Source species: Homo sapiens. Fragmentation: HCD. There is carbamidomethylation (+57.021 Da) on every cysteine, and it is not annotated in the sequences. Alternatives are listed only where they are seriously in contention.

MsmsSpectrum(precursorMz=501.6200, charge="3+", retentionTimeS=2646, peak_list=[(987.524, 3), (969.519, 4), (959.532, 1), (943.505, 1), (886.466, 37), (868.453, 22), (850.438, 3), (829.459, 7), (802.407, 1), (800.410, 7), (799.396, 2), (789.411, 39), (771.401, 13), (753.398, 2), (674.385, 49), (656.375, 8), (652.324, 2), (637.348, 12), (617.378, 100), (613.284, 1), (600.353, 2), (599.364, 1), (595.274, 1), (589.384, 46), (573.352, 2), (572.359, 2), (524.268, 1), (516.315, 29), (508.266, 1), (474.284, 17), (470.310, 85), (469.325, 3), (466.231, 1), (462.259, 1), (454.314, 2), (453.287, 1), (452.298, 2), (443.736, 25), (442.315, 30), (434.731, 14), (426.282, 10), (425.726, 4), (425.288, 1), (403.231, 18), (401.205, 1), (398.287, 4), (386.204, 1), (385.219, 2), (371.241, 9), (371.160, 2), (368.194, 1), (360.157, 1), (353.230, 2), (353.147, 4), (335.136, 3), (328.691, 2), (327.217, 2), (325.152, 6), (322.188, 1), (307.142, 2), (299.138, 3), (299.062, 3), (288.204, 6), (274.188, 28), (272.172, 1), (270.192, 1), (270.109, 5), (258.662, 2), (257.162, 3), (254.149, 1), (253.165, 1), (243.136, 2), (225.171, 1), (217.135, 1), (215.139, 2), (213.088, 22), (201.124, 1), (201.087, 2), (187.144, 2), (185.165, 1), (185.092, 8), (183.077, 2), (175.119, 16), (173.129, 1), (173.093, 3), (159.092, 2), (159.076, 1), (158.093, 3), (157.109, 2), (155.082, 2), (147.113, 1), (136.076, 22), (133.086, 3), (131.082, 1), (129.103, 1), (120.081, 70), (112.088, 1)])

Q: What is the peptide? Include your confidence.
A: RLTVFPDGTLEVR
Posterior probability: 99%
Close rivals: nothing close

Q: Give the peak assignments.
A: 175.12 = y1, 274.19 = y2, 403.23 = y3, 516.32 = y4, 258.66 = y4^2+, 674.39 = y6, 789.41 = y7, 270.19 = b2, 371.24 = b3, 470.31 = b4, 617.38 = b5, 829.46 = b7, 987.52 = b9, 157.11 = y1-H2O, 158.09 = y1-NH3, 257.16 = y2-NH3, 385.22 = y3-H2O, 386.20 = y3-NH3, 656.38 = y6-H2O, 328.69 = y6-H2O^2+, 771.40 = y7-H2O, 508.27 = y9-H2O^2+, 253.17 = b2-NH3, 353.23 = b3-H2O, 452.30 = b4-H2O, 453.29 = b4-NH3, 599.36 = b5-H2O, 600.35 = b5-NH3, 969.52 = b9-H2O, 442.32 = a4, 589.38 = a5, 959.53 = a9, 131.08 = int GT-CO, 159.08 = int GT, 173.13 = int TV-CO, 185.09 = int PD-CO, 187.14 = int LT-CO, 201.12 = int TV, 213.09 = int PD, 215.14 = int LT, 243.14 = int LE, 270.11 = int PDG, 360.16 = int FPD, 401.21 = int GTLE, 613.28 = int PDGTLE, 112.09 = imm R-NH3, 120.08 = imm F

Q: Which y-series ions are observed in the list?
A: y1, y2, y3, y4, y6 and y7.

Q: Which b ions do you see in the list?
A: b2, b3, b4, b5, b7 and b9.